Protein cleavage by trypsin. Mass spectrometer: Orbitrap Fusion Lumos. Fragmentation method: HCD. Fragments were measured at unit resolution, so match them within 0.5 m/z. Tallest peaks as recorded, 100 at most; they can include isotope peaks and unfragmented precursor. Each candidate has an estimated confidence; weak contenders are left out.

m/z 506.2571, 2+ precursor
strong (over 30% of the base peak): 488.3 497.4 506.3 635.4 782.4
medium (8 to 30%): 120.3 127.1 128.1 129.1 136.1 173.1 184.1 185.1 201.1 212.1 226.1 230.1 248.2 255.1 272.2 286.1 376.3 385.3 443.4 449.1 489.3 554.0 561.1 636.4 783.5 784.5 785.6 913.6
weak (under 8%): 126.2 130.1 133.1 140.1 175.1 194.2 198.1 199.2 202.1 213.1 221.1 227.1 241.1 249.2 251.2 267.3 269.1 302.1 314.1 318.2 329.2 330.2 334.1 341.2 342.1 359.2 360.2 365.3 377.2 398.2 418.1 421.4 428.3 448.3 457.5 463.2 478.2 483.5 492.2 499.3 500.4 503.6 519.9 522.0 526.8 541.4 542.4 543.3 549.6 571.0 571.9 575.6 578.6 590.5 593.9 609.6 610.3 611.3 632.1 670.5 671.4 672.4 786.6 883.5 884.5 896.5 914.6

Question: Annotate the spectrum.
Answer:
- y1, 175.1
- y2, 272.2
- y3, 385.3
- y4, 488.3
- y5, 635.4
- y5(2+), 318.2
- y6, 782.4
- y7, 883.5
- b2, 230.1
- b3, 377.2
- y2-17, 255.1
- b2-18, 212.1
- b3-18, 359.2
- b3-17, 360.2
- p-18(2+), 497.4
- imm F, 120.3
- y4+i, 489.3
- y5+i, 636.4
- y6+i, 783.5
- y7+i, 884.5

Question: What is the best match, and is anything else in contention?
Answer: QTFFCLPR (high)

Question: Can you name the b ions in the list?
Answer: b2 and b3.